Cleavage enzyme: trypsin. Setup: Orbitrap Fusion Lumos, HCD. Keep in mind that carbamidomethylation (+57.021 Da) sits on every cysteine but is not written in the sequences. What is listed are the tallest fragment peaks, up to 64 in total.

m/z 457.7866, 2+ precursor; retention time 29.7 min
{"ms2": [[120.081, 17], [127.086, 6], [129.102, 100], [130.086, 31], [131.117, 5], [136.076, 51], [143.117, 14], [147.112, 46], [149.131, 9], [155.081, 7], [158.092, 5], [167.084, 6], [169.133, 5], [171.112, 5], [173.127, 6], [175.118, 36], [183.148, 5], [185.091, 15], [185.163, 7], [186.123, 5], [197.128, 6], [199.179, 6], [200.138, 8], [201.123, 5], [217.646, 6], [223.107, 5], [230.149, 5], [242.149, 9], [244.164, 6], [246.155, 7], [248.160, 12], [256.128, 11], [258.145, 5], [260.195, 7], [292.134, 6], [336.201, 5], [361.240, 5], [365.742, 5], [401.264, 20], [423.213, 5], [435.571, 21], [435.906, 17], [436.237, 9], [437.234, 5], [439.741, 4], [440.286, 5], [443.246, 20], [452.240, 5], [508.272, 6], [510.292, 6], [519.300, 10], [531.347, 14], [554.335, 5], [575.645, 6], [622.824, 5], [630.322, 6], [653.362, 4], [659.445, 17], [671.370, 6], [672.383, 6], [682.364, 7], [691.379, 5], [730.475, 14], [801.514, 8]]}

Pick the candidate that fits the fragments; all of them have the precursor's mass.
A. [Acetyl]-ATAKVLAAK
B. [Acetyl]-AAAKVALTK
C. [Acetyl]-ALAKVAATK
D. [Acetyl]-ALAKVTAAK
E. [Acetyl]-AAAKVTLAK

[Acetyl]-AAAKVALTK, option B. Counting the matched b and y ions gives 3 for A, 13 for B, 4 for C, 3 for D and 10 for E.

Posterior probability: 0.99
Fragment annotation: 129.102 -> y1-H2O, 130.086 -> y1-NH3, 147.112 -> y1, 167.084 -> b2-H2O, 185.091 -> b2, 230.149 -> y2-H2O, 242.149 -> b5^2, 248.160 -> y2, 256.128 -> b3, 361.240 -> y3, 365.742 -> y7^2, 401.264 -> y8^2, 531.347 -> y5, 554.335 -> b6, 659.445 -> y6, 730.475 -> y7, 801.514 -> y8